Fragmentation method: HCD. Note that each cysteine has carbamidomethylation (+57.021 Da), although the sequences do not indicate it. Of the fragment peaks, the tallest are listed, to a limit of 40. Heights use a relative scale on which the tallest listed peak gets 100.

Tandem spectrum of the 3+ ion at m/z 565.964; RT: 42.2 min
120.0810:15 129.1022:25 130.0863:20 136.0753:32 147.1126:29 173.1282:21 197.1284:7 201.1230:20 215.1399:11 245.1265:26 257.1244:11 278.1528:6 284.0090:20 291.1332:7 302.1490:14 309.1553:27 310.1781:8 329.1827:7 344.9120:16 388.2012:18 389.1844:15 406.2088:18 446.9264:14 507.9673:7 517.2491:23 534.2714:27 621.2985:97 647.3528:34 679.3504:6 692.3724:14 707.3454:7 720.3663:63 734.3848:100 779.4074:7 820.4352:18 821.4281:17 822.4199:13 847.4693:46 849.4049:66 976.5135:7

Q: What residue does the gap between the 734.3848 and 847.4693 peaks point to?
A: Gap of 113.0845 observed, consistent with residue mass 113.0841 for leucine or isoleucine (L/I).

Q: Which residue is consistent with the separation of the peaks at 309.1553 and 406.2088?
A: The observed gap, 97.0535, agrees with the residue mass of proline (P), 97.0528.

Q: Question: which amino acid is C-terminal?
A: That is lysine (K).

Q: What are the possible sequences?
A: PPNPTNVEISLQQMK
Estimated probability: 0.99
Runners-up: none

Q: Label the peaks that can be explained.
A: 129.10 is y1-H2O, 130.09 is y1-NH3, 147.11 is y1, 173.13 is int. IS-CO, 201.12 is int. IS, 257.12 is int. QQ, 278.15 is y2, 309.16 is b3, 329.18 is int. SLQ, 388.20 is b4-H2O, 389.18 is b4-NH3, 406.21 is b4, 534.27 is y4, 621.30 is b6, 647.35 is y5, 692.37 is a7, 720.37 is b7, 734.38 is y6, 847.47 is y7, 849.40 is b8, 976.51 is y8

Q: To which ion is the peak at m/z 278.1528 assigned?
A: The ion at m/z 278.1528 is y2, corresponding to the last 2 residues (MK), charge 1+.

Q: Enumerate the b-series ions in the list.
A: b3, b4, b6, b7 and b8.